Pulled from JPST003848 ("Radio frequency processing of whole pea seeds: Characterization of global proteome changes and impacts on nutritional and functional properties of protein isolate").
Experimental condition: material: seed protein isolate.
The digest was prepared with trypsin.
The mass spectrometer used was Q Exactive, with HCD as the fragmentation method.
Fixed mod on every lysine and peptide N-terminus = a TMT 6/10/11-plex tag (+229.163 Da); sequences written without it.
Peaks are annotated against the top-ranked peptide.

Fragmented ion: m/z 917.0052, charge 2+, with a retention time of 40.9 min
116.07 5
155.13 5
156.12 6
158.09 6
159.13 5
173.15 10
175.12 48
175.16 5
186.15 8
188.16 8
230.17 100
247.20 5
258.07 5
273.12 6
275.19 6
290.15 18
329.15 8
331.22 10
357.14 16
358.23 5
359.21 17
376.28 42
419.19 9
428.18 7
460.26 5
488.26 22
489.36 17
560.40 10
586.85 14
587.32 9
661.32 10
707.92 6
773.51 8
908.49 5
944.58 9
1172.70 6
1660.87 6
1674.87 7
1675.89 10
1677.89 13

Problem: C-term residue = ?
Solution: Residue: arginine (R).

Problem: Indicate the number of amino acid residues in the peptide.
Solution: The peptide is 11 residues long.

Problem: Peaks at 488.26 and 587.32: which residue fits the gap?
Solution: Taking the difference yields 99.06, in agreement with valine (V), residue mass 99.07.

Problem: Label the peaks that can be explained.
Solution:
175.12,y1
290.15,y2
419.19,y3
661.32,y5
359.21,b1
488.26,b2
587.32,b3
944.58,b4
1172.70,b6
586.85,b6²⁺
707.92,b8²⁺
158.09,y1-NH3
273.12,y2-NH3
331.22,a1
460.26,a2
908.49,parent-NH3²⁺
230.17,intact tag

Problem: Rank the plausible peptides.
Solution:
  EEVKVEIEEDR (prob. 99%)

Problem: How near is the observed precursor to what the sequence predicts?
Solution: The calculated m/z comes out at 917.0039, for an error of +1.4 ppm.